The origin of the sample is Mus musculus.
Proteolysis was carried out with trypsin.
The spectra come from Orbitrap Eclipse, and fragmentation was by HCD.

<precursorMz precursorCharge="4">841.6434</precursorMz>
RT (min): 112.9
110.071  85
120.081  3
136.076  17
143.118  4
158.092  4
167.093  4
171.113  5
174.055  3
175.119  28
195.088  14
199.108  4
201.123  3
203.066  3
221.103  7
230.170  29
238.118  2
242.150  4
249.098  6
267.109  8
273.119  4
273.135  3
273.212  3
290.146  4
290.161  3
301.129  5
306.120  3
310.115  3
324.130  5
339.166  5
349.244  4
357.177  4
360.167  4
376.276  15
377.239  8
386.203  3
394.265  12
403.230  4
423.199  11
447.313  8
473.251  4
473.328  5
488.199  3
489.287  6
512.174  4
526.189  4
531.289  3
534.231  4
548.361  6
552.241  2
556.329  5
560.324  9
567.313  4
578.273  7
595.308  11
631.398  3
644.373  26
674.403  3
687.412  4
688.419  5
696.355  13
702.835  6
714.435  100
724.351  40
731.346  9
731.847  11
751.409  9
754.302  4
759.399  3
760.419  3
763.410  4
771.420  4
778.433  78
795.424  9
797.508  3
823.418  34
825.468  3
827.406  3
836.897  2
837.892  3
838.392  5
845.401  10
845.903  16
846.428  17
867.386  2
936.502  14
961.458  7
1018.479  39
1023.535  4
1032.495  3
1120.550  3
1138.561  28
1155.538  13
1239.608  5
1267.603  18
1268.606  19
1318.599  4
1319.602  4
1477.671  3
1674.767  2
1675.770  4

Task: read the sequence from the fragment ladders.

The neutral mass of the precursor (m/z 841.6434, 4+) is 3362.544 Da.

From a start of water plus a proton (19.018), the y ions read from the C-terminal end:
y1 175.119: +156.101 = R
y2 290.146: +115.027 = D
y3 403.230: +113.084 = L/I
y4 531.289: +128.059 = Q
y5 644.373: +113.084 = L/I
y6 759.399: +115.026 = D
y7 846.428: +87.029 = S
y8 961.458: +115.030 = D
y9 1018.479: +57.021 = G
y10 1155.538: +137.059 = H
y11 1318.599: +163.061 = Y
y ion 1674.767: +356.168 = a gap (residues unknown)
Difference between MH+ and the last y ion: 1688.78 = a gap (residues unknown)

b series, N-terminal end first, starting from the mass of a proton (1.007):
b1 377.239: +376.232 = F with the terminal +229.16
b ion 595.308: +218.069 = perhaps A + M(+15.99), or M + S (order unknown)
b ion 724.351: +129.043 = E
b ion 823.418: +99.067 = V
b ion 936.502: +113.084 = L/I
b ion 1023.535: +87.033 = S
b ion 1138.561: +115.026 = D
b ion 1267.603: +129.042 = E

Joining the ladders at b 1267.603 and y 1674.767: 422.19 = a gap (residues unknown)

Putting the steps together: (+229.16)-F(218.069 Da)EVLSDE(422.19 Da)(356.168 Da)YHGDSDLQLDR. This is not a full sequence. L is written for L/I.

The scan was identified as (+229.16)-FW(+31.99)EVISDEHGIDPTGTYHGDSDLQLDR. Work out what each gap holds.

Gap 218.069 -> W(+31.99) (218.069)
Gap 422.19 -> HGID (422.191)
Gap 356.168 -> PTGT (356.170)
Its calculated mass is 3362.553 Da, and the precursor gives 3362.544.

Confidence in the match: 90%
Peak assignments: imm. H 110.071, imm. F 120.081, imm. Y 136.076, int(GI-CO) 143.118, y1-NH3 158.092, int(HG-CO) 167.093, int(GI) 171.113, y1 175.119, int(HG) 195.088, int(PT) 199.108, int(IS) 201.123, int(SD) 203.066, intact tag 230.170, int(LQ) 242.150, int(EH-H2O) 249.098, int(EH) 267.109, y2-NH3 273.119, int(YH-CO) 273.135, y2 290.146, int(YH) 301.129, int(EHG-H2O) 306.120, int(HGD) 310.115, int(EHG) 324.130, a1 349.244, int(DLQ) 357.177, b1 377.239, y3-NH3 386.203, y3 403.230, int(HGID) 423.199, y4 531.289, a2 567.313, y10^2+ 578.273, b2 595.308, y5 644.373, a3 696.355, b9^2+ 702.835, b3 724.351, b10^2+ 731.346, b10^2+ 13C 731.847, y6 759.399, a4 795.424, b4 823.418, y15^2+ 837.892, y15^2+ 13C 838.392, b12^2+ 845.401, b12^2+ 13C 845.903, y7 846.428, b5 936.502, y8 961.458, y9 1018.479, b6 1023.535, b7-H2O 1120.550, b7 1138.561, y10 1155.538, a8 1239.608, b8 1267.603, b8 13C 1268.606, y11 1318.599, y11 13C 1319.602, y15 1674.767, y15 13C 1675.770